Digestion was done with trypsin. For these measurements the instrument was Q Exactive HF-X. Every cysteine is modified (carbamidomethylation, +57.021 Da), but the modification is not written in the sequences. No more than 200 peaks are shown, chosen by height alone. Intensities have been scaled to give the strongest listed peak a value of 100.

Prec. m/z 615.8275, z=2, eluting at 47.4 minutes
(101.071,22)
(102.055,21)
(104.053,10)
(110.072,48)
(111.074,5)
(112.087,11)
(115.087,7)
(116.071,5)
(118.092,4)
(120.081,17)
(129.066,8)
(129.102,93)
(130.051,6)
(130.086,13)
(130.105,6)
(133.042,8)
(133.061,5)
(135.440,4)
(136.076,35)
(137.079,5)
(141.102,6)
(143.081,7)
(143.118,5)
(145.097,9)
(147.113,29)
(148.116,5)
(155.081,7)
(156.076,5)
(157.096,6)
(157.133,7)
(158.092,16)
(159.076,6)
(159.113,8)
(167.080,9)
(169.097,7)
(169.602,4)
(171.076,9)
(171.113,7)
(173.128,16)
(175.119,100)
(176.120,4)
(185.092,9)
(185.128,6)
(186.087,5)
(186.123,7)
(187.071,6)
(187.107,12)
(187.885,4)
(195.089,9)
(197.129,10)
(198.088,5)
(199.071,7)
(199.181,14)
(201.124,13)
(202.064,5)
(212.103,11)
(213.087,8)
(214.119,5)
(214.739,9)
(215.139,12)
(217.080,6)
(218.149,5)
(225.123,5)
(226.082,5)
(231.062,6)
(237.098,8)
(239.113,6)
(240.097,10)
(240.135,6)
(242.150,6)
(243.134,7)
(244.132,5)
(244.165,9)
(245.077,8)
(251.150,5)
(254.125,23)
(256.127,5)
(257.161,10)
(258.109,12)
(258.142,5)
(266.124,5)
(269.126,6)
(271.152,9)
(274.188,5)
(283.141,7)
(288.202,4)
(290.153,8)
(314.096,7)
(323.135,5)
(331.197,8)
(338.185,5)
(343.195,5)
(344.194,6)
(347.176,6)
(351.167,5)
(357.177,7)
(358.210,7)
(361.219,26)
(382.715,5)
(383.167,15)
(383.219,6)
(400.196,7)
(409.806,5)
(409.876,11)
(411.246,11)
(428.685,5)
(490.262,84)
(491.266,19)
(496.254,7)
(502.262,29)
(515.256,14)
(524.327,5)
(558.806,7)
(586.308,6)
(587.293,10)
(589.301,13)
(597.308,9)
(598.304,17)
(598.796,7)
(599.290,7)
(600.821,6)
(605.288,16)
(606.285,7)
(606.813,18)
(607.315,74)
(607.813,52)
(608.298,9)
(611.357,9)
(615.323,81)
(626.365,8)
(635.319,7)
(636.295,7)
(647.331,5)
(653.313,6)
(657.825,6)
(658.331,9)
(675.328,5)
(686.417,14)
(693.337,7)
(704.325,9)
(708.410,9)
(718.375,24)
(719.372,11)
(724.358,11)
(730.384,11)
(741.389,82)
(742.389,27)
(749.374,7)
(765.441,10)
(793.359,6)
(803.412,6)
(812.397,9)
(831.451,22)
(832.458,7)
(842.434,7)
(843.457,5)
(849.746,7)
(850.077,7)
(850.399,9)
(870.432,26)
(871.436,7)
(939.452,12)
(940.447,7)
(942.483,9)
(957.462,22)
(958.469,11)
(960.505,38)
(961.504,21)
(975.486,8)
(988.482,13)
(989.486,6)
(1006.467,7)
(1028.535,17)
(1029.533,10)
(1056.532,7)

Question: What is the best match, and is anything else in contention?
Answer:
1. NREILDESVR - 0.99

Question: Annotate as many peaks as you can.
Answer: 175.119 y(1)+; 274.188 y(2)+; 361.219 y(3)+; 490.262 y(4)+; 605.288 y(5)+; 718.375 y(6)+; 831.451 y(7)+; 960.505 y(8)+; 558.806 y(9)++; 271.152 b(2)+; 400.196 b(3)+; 626.365 b(5)+; 741.389 b(6)+; 870.432 b(7)+; 957.462 b(8)+; 1056.532 b(9)+; 158.092 y(1)-NH3+; 257.161 y(2)-NH3+; 344.194 y(3)-NH3+; 942.483 y(8)-H2O+; 254.125 b(2)-NH3+; 383.167 b(3)-NH3+; 496.254 b(4)-NH3+; 724.358 b(6)-NH3+; 939.452 b(8)-H2O+; 842.434 a(7)+; 1028.535 a(9)+; 606.813 p-H2O++; 607.315 p-NH3++; 159.113 int SV-CO; 169.097 int SV-H2O; 187.107 int SV; 199.071 int ES-H2O; 215.139 int EI-CO; 217.080 int ES; 225.123 int EI-H2O; 243.134 int EI; 245.077 int DE; 102.055 imm. E; 112.087 imm. R-NH3; 491.266 y(4)+ isotope; 607.813 p-NH3++ isotope; 719.372 y(6)+ isotope; 742.389 b(6)+ isotope; 832.458 y(7)+ isotope; 871.436 b(7)+ isotope; 958.469 b(8)+ isotope; 961.504 y(8)+ isotope; 1029.533 a(9)+ isotope

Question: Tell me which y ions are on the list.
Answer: y1, y2, y3, y4, y5, y6, y7, y8 and y9.

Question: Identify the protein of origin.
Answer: ALIX V-shaped domain-containing protein (DPMN_056792, A0A9D4HTJ0, Dreissena polymorpha), residues 110 to 119.

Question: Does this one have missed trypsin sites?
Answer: 1, after R2.

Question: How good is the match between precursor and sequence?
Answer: Theoretical m/z 615.8255; mass error +3.3 ppm.